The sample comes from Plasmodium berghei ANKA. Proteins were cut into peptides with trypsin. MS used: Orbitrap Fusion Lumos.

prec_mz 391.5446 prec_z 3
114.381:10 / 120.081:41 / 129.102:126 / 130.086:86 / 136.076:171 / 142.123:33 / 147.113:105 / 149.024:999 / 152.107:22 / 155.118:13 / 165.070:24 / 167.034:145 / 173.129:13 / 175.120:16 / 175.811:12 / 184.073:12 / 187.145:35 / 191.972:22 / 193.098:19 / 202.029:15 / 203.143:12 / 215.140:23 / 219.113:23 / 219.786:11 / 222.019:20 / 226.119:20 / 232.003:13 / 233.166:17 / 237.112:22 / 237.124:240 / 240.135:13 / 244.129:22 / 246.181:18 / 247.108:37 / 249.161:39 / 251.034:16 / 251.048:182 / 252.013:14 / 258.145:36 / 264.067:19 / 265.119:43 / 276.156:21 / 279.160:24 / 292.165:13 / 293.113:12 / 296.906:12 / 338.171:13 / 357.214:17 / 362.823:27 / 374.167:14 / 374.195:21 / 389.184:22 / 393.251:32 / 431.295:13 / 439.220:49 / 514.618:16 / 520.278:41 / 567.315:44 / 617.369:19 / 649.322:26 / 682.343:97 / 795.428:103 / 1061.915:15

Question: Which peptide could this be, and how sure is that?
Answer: LTYLDKYEK
Conf.: 99%

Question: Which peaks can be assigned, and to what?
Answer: y1-18 129.102 | y1-17 130.086 | Y immonium 136.076 | y1 147.113 | a2 187.145 | b2 215.140 | y2-18 258.145 | y2 276.156 | LDK internal 357.214 | y3 439.220 | YLDK internal 520.278 | y4 567.315 | y5 682.343 | y6 795.428

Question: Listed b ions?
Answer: b2.

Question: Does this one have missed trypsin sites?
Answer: Number missed: 1, directly after K6.